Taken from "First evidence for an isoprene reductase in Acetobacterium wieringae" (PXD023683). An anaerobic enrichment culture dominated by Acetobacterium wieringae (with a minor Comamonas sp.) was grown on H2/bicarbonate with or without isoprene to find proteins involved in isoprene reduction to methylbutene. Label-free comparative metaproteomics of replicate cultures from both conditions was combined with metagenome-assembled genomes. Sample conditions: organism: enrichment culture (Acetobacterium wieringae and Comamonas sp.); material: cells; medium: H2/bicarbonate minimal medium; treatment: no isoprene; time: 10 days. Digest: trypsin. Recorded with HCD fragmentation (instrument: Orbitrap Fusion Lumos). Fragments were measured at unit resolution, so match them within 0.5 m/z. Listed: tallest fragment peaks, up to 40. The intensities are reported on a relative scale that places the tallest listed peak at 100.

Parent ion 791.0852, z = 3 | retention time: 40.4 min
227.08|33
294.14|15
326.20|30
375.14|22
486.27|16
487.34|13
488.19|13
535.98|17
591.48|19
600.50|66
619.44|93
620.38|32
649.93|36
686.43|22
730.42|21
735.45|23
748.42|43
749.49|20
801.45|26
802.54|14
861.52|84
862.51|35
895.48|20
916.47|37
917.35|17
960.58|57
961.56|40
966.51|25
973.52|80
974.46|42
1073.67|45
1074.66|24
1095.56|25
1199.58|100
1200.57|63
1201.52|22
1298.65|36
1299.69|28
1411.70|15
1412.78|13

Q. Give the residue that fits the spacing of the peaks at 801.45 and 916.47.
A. The spacing comes out at 115.02. That corresponds to aspartate (D), residue mass 115.03.

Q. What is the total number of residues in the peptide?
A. It contains 21 residues.

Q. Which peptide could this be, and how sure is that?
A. RSELSLDDGPEVLVLEPEVFK
Reliability: 99%

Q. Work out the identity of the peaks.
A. {"294.14": "y2", "375.14": "y6²⁺ or y3-H2O", "486.27": "b4", "535.98": "b10²⁺", "591.48": "b11-H2O²⁺", "600.50": "b11²⁺", "619.44": "y5", "620.38": "y5 isotope", "649.93": "b12²⁺", "686.43": "b6", "730.42": "y6-H2O", "748.42": "y6", "749.49": "y6 isotope", "801.45": "b7", "802.54": "b7 isotope", "861.52": "y7", "862.51": "y7 isotope", "916.47": "b8", "917.35": "b8 isotope", "960.58": "y8", "961.56": "y8 isotope", "973.52": "b9", "974.46": "b9 isotope", "1073.67": "y9", "1074.66": "y9 isotope", "1199.58": "b11", "1200.57": "b11 isotope", "1298.65": "b12", "1299.69": "b12 isotope", "1411.70": "b13", "1412.78": "b13 isotope"}

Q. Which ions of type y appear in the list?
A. y2, y5, y6, y7, y8 and y9.